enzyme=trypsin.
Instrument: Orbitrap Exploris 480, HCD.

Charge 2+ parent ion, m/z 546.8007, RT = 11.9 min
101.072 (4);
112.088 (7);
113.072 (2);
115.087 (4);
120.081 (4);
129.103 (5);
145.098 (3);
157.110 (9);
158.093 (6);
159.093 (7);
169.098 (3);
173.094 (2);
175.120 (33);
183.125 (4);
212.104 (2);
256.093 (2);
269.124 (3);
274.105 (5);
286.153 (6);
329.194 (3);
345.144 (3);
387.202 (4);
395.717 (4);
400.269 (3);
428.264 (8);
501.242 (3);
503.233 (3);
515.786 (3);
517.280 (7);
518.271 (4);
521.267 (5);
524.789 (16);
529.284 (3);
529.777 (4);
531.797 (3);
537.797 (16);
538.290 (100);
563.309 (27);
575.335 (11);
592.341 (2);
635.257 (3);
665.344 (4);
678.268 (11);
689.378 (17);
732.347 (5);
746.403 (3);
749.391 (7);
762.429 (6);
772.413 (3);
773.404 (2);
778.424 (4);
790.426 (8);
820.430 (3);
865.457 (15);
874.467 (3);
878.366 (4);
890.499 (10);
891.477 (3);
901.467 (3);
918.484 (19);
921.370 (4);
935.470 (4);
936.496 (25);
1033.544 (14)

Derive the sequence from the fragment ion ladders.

The precursor at m/z 546.8007 with charge 2+ has a neutral mass of 1091.587 Da.

y ladder (C-terminus first), start = water + proton (19.018):
y1 175.120: +156.102 = R
y? 518.271: +343.151 = a gap (residues unknown)
y? 665.344: +147.073 = F
y? 778.424: +113.080 = L/I
y? 865.457: +87.033 = S
y? 936.496: +71.039 = A
Last y ion to whole peptide (MH+): 156.10 = R

Here is the b series, read from the N-terminus and starting from a proton (1.007):
b? 428.264: +427.257 = a gap (residues unknown)
b? 575.335: +147.071 = F
b? 689.378: +114.043 = N
b? 790.426: +101.048 = T
b? 918.484: +128.058 = Q
Remaining mass between the last b ion and MH+ - H2O: 156.10 = R

We match the spectrum to RASLFNTQR, calculated mass 1091.584 Da. Caveat: nothing in these steps tells L from I.

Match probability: 0.99
Labelled peaks: y1 = 175.120, y4 = 518.271, y5 = 665.344, y6 = 778.424, y7 = 865.457, y8 = 936.496, b4 = 428.264, b5 = 575.335, b6 = 689.378, b7 = 790.426, b7 2+ = 395.717, b8 = 918.484, y1-H2O = 157.110, y1-NH3 = 158.093, y2-NH3 = 286.153, y3-NH3 = 387.202, y4-NH3 = 501.242, b7-H2O = 772.413, b7-NH3 = 773.404, b8-NH3 = 901.467, a4 = 400.269, a7 = 762.429, prec-H2O 2+ = 537.797, prec-NH3 2+ = 538.290, immonium Q = 101.072, immonium R-NH3 = 112.088, immonium F = 120.081
Probably co-isolated: ASDAWPHGPR, charge 2, m/z 547.26; its peaks: b3 = 274.105, y3 = 329.194, b4 = 345.144, y5 = 563.309, y6 = 749.391, y7 = 820.430